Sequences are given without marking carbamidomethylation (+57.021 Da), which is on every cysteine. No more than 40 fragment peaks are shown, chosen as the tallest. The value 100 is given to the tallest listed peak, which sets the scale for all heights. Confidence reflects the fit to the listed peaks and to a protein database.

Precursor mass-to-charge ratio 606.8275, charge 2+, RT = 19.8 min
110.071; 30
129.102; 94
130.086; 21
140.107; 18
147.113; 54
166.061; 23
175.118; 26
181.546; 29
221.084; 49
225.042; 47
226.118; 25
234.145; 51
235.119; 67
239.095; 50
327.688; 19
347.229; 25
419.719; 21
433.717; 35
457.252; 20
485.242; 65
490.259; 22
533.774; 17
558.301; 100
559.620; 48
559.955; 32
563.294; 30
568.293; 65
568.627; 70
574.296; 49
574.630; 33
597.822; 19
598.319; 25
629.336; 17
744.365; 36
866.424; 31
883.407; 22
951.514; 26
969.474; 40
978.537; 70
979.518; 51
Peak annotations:
147.113 → y1
234.145 → y2
347.229 → y3
978.537 → y8
558.301 → y9^2+
235.119 → b2
866.424 → b7
433.717 → b7^2+
979.518 → b8
490.259 → b8^2+
533.774 → b9^2+
129.102 → y1-H2O
130.086 → y1-NH3
951.514 → a8
597.822 → p-H2O^2+
598.319 → p-NH3^2+
110.071 → imm H
Suggested sequence: PHNDRFVLSK
P(correct): 99%
Close rivals: none
Mods: none; Formula: C54H85N17O15; Bonds covered: 5 of 9; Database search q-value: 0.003; Source protein: Transketolase (TKT, P29401); Specificity: one end was not made by the enzyme

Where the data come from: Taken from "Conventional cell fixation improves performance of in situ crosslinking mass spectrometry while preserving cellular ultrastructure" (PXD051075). Organisms in this study: Escherichia coli and Homo sapiens. Live, formaldehyde-fixed or fixed+permeabilized A549 cells labeled with 1 mM NHS ester for 30 min, Tris-quenched, formaldehyde reversed by boiling, SP3 cleanup, trypsin digest, C18 ZipTip; nanoLC C18 50 cm, Orbitrap Eclipse DDA stepped HCD. Sample details: strain: A549; material: cells; treatment: no fixation; dose: 1 mM labeling reagent; time: 30 min labeling; medium: Ham's F-12K with 10% FBS. Peptides were produced with trypsin as the protease. Acquired on Orbitrap Eclipse with HCD.